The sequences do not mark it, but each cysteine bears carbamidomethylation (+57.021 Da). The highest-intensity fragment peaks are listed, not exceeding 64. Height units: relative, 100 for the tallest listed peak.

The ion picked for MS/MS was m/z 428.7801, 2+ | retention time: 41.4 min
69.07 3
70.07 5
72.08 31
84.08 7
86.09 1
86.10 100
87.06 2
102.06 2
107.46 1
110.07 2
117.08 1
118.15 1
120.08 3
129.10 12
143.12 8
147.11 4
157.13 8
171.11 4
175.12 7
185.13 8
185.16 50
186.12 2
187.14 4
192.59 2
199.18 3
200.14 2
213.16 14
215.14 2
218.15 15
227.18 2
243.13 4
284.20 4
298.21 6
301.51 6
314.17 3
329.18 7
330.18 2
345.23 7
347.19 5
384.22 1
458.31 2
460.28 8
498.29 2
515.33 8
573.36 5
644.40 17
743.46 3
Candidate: IVALLEAK (fairly high)
PTMs: none | Elemental formula: C40H73N9O11 | Calculated mass: 855.5430 Da | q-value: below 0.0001 | Residues the ladder does not order: none
Assigned peaks: 86.10 = Imm-L/I; 185.16 = a2; 72.08 = Imm-V; 644.40 = y6; 218.15 = y2; 213.16 = b2; 129.10 = y1-H2O; 143.12 = VA-CO internal; 460.28 = y4; 157.13 = AL-CO internal; 185.13 = AL internal; 329.18 = y3-H2O; 84.08 = Imm-K-NH3; 298.21 = ALL internal; 347.19 = y3; 573.36 = y5; 284.20 = b3; 171.11 = VA internal; 147.11 = y1; 243.13 = LE internal; 314.17 = LEA internal; 743.46 = y7; 199.18 = LL-CO internal; 227.18 = LL internal; 102.06 = Imm-E; 200.14 = y2-H2O; 215.14 = LE-CO internal

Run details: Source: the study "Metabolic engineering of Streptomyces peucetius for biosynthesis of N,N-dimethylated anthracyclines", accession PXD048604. The analysed material came from Streptomyces peucetius subsp. caesius. Protease for the digest: trypsin. Acquired on Q Exactive HF with HCD.